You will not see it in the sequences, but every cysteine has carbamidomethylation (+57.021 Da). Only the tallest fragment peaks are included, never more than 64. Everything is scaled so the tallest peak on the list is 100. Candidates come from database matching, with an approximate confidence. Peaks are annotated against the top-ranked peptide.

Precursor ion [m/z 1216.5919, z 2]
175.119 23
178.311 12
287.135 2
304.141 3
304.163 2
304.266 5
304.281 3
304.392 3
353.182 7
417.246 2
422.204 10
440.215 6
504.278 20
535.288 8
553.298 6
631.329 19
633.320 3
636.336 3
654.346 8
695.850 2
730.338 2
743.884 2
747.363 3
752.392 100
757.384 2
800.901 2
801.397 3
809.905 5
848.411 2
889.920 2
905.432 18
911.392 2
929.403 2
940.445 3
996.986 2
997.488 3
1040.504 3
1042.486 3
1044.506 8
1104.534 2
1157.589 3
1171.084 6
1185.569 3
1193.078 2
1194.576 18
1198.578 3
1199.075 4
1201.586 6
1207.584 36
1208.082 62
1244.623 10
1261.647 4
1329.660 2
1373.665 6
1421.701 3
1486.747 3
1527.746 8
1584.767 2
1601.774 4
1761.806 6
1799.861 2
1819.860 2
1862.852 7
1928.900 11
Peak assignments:
* 175.119 = y1 +R
* 304.163 = y2 +E
* 417.246 = y3 +L
* 504.278 = y4 +S
* 633.320 = y5 +E
* 747.363 = y6 +N
* 848.411 = y7 +T
* 905.432 = y8 +G
* 1261.647 = y11 +SLR
* 631.329 = y11^2
* 695.850 = y12^2 +E
* 752.392 = y13^2 +L
* 809.905 = y14^2 +D
* 889.920 = y15^2 +C
* 940.445 = y16^2 +T
* 996.986 = y17^2 +L
* 1040.504 = y18^2 +S
* 1104.534 = y19^2 +Q
* 353.182 = b3 +(pyro)-QLQ
* 440.215 = b4 +S
* 553.298 = b5 +L
* 654.346 = b6 +T
* 929.403 = b8 +CD
* 1042.486 = b9 +L
* 1527.746 = b13
* 1584.767 = b14 +G
* 1799.861 = b16 +TN
* 1928.900 = b17 +E
* 287.135 = y2-17
* 730.338 = y6-17
* 1044.506 = y9-17
* 1157.589 = y10-17
* 1244.623 = y11-17
* 1373.665 = y12-17
* 1486.747 = y13-17
* 743.884 = y13-17^2
* 1601.774 = y14-17
* 800.901 = y14-18^2
* 801.397 = y14-17^2
* 1761.806 = y15-17
* 1862.852 = y16-17
* 422.204 = b4-18
* 535.288 = b5-18
* 636.336 = b6-18
* 911.392 = b8-18
* 1207.584 = prec-18^2
* 1208.082 = prec-17^2
* 997.488 = y17^2 isotope
Candidate sequences:
1. (pyro)-QLQSLTCDLESLRGTNESLER (prob. 99%)
Precursor mass error: +1.8 ppm | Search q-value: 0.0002 | Protein match: Glial fibrillary acidic protein (GFAP, P14136) | Residues: 288-308 | Measured neutral mass: 2431.169 Da

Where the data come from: This sample is of Homo sapiens origin. Sample conditions: material: frontal cortex; clinical group: Alzheimer disease; extract: sarkosyl-insoluble Tau fraction. Proteolysis: trypsin. The mass spectrometer used was Orbitrap Fusion Lumos, with HCD as the fragmentation method.